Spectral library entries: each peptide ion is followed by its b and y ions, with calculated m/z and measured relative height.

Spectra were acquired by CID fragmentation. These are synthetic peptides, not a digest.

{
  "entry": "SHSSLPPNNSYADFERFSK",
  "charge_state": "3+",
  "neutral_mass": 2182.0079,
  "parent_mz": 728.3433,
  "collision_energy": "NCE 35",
  "ions": {"225.098": [85, "b2"],"234.145": [6, "y2"],"269.161": [1, "y4^2"],"305.153": [1, "b6^2"],"312.130": [26, "b3"],"353.680": [2, "b7^2"],"381.213": [27, "y3"],"399.162": [13, "b4"],"407.216": [49, "y6^2"],"500.248": [8, "y8^2"],"511.239": [7, "b10^2"],"512.246": [122, "b5"],"537.314": [25, "y4"],"581.780": [15, "y9^2"],"592.770": [6, "b11^2"],"625.296": [5, "y10^2"],"628.289": [6, "b12^2"],"666.357": [28, "y5"],"682.318": [4, "y11^2"],"706.352": [36, "b7"],"739.339": [4, "y12^2"],"759.336": [5, "b14^2"],"787.865": [25, "y13^2"],"813.425": [28, "y6"],"820.395": [7, "b8"],"823.858": [19, "b15^2"],"836.392": [999, "y14^2"],"892.934": [92, "y15^2"],"901.908": [6, "b16^2"],"928.452": [37, "y7"],"934.438": [4, "b9"],"936.450": [583, "y16^2"],"975.442": [7, "b17^2"],"979.966": [797, "y17^2"],"999.489": [28, "y8"],"1018.958": [18, "b18^2"],"1021.470": [5, "b10"],"1048.495": [1, "y18^2"],"1162.553": [6, "y9"],"1184.533": [2, "b11"],"1249.585": [5, "y10"],"1255.570": [2, "b12"],"1363.628": [2, "y11"],"1370.597": [5, "b13"],"1477.671": [1, "y12"],"1517.666": [1, "b14"],"1574.723": [2, "y13"],"1646.708": [1, "b15"]}
}

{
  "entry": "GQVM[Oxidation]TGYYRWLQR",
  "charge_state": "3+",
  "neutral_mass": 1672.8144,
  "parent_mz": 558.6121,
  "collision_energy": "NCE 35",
  "ions": {"175.119": [7, "y1"],"186.087": [88, "b2"],"285.156": [42, "b3"],"303.178": [4, "y2"],"379.725": [10, "y5^2"],"416.262": [13, "y3"],"432.191": [19, "b4"],"461.256": [16, "y6^2"],"533.239": [22, "b5"],"542.788": [30, "y7^2"],"571.299": [68, "y8^2"],"590.260": [12, "b6"],"602.341": [8, "y4"],"621.823": [90, "y9^2"],"629.787": [4, "b10^2"],"686.329": [37, "b11^2"],"695.340": [497, "y10^2"],"744.874": [999, "y11^2"],"750.359": [9, "b12^2"],"753.324": [7, "b7"],"758.442": [9, "y5"],"808.904": [7, "y12^2"],"916.387": [3, "b8"],"921.505": [1, "y6"],"1141.590": [1, "y8"]}
}

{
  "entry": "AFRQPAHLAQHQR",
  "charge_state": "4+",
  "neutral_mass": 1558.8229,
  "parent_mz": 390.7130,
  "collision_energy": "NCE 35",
  "ions": {"147.417": [6, "y3^3"],"152.092": [1, "y2^2"],"175.119": [68, "y1"],"188.111": [4, "b3^2"],"190.103": [3, "y4^3"],"219.113": [24, "b2"],"220.622": [110, "y3^2"],"251.477": [141, "y6^3"],"252.140": [72, "b4^2"],"270.145": [2, "b7^3"],"284.651": [10, "y4^2"],"297.163": [286, "y7^3"],"300.666": [174, "b5^2"],"303.178": [323, "y2"],"320.170": [79, "y5^2"],"320.842": [29, "y8^3"],"331.519": [8, "b9^3"],"336.185": [256, "b6^2"],"353.193": [128, "y9^3"],"374.205": [17, "b10^3"],"375.214": [60, "b3"],"376.712": [317, "y6^2"],"395.879": [24, "y10^3"],"404.714": [169, "b7^2"],"419.892": [74, "b11^3"],"440.236": [158, "y3"],"445.241": [999, "y7^2"],"447.913": [268, "y11^3"],"461.256": [110, "b8^2"],"462.578": [114, "b12^3"],"480.760": [79, "y8^2"],"496.936": [405, "y12^3"],"503.272": [195, "b4"],"529.286": [134, "y9^2"],"560.804": [249, "b10^2"],"568.295": [67, "y4"],"593.315": [3, "y10^2"],"600.325": [22, "b5"],"629.334": [30, "b11^2"],"639.332": [191, "y5"],"671.362": [124, "b6"],"671.366": [124, "y11^2"],"693.363": [1, "b12^2"],"752.416": [54, "y6"],"808.421": [11, "b7"],"889.475": [1, "y7"],"921.505": [1, "b8"],"960.512": [1, "y8"],"992.542": [2, "b9"]}
}

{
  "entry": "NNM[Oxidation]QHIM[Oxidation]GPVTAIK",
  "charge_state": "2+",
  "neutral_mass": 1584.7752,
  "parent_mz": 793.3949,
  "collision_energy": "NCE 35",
  "ions": {"229.093": [29, "b2"],"260.197": [124, "y2"],"331.234": [139, "y3"],"343.216": [30, "y7^2"],"376.129": [75, "b3"],"416.733": [17, "y8^2"],"432.282": [294, "y4"],"451.186": [7, "b7^2"],"473.276": [17, "y9^2"],"479.697": [16, "b8^2"],"504.187": [172, "b4"],"531.350": [23, "y5"],"541.805": [57, "y10^2"],"605.834": [138, "y11^2"],"628.282": [280, "b11^2"],"628.403": [280, "y6"],"641.246": [447, "b5"],"663.800": [253, "b12^2"],"679.352": [395, "y12^2"],"685.424": [735, "y7"],"736.373": [292, "y13^2"],"754.330": [894, "b6"],"832.460": [999, "y8"],"901.365": [406, "b7"],"945.544": [505, "y9"],"958.387": [101, "b8"],"1082.603": [546, "y10"],"1154.508": [234, "b10"],"1210.661": [162, "y11"],"1255.556": [110, "b11"],"1326.593": [167, "b12"],"1357.697": [19, "y12"],"1439.677": [197, "b13"]}
}

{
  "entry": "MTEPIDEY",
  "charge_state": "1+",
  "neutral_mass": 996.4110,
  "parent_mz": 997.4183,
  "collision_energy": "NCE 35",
  "ions": {"311.124": [1, "y2"],"362.138": [10, "b3"],"426.151": [20, "y3"],"459.191": [16, "b4"],"539.235": [5, "y4"],"572.275": [73, "b5"],"636.288": [999, "y5"],"687.302": [137, "b6"],"765.330": [100, "y6"],"816.344": [430, "b7"],"866.378": [6, "y7"]}
}

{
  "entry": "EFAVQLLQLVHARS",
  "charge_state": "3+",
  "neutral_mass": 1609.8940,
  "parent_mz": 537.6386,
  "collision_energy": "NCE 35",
  "ions": {"235.627": [16, "y4^2"],"262.151": [5, "y2"],"277.118": [13, "b2"],"285.161": [13, "y5^2"],"333.188": [7, "y3"],"341.703": [73, "y6^2"],"348.155": [6, "b3"],"405.733": [137, "y7^2"],"447.224": [10, "b4"],"462.275": [251, "y8^2"],"470.247": [29, "y4"],"518.817": [348, "y9^2"],"569.315": [12, "y5"],"575.282": [86, "b5"],"582.846": [999, "y10^2"],"632.380": [205, "y11^2"],"639.864": [5, "b11^2"],"667.899": [185, "y12^2"],"675.382": [3, "b12^2"],"682.399": [27, "y6"],"688.366": [2, "b6"],"741.433": [8, "y13^2"],"753.433": [28, "b13^2"],"801.451": [1, "b7"],"810.458": [2, "y7"],"923.542": [1, "y8"],"929.509": [1, "b8"],"1141.662": [1, "b10"]}
}